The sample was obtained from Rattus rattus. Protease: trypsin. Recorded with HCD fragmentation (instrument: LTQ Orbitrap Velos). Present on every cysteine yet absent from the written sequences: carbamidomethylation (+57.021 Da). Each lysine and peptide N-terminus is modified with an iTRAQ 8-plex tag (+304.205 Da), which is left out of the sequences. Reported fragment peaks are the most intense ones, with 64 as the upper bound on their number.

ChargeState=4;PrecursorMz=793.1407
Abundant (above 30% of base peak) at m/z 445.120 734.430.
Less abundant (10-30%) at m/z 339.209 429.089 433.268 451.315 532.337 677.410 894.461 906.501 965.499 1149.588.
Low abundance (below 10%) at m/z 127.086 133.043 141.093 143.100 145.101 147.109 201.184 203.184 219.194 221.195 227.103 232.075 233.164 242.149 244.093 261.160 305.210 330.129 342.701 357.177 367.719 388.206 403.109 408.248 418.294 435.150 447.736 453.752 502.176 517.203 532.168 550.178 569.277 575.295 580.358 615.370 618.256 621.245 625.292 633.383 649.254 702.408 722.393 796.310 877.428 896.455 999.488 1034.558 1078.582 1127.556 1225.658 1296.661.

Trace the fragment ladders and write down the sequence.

Precursor (4+) at m/z 793.1407: neutral mass 3168.534 Da.

Stepping through the y ions from the C-terminus, beginning from water plus a proton (19.018):
y1 451.315: +432.297 = K(+304.21)
y2 580.358: +129.043 = E
y3 677.410: +97.052 = P
y4 734.430: +57.020 = G
y5 894.461: +160.031 = C(+57.02)
y6 965.499: +71.038 = A
y7 1078.582: +113.083 = L/I
y8 1225.658: +147.076 = F
MH+ exceeds the last y ion by 1943.88, corresponding to a gap of unknown composition

The b ladder begins at 1.007 (a proton) and is read from the N-terminus:
b1 433.268: +432.261 = Q with the terminal +304.21
b2 532.337: +99.069 = V
b3 633.383: +101.046 = T
b5 906.501: +273.118 = possibly C(+57.02) + L/I, or S + W (order not shown)
b6 1034.558: +128.057 = Q
b7 1149.588: +115.030 = D
b8 1296.661: +147.073 = F

The complement of y 1225.658 lies 648.23 from b 1296.661: a gap of unknown composition

So far the sequence reads QVT{273.118}QDF{648.23}FLACGPEK, with masses in place of the unread parts. L stands for leucine or isoleucine, which have the same mass.

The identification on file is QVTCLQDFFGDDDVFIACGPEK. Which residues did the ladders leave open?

273.118 Da is C(+57.02)L, whose residues add up to 273.115.
648.23 Da is FGDDDV, whose residues add up to 648.239.
Its calculated mass is 3168.536 Da, and the precursor gives 3168.534.

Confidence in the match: 0.99
Fragment assignments: 451.32 is y1; 580.36 is y2; 677.41 is y3; 339.21 is y3^2+; 734.43 is y4; 367.72 is y4^2+; 894.46 is y5; 447.74 is y5^2+; 965.50 is y6; 1078.58 is y7; 1225.66 is y8; 433.27 is b1; 532.34 is b2; 633.38 is b3; 906.50 is b5; 1034.56 is b6; 1149.59 is b7; 1296.66 is b8; 877.43 is y5-NH3; 615.37 is b3-H2O; 227.10 is internal PE; 232.08 is internal AC; 233.16 is internal FI-CO; 242.15 is internal LQ; 244.09 is internal QD; 261.16 is internal FI; 330.13 is internal DDV; 357.18 is internal LQD; 403.11 is internal GDDD; 435.15 is internal FGDD; 517.20 is internal CLQD; 133.04 is imm(C(cam)); 305.21 is tag ion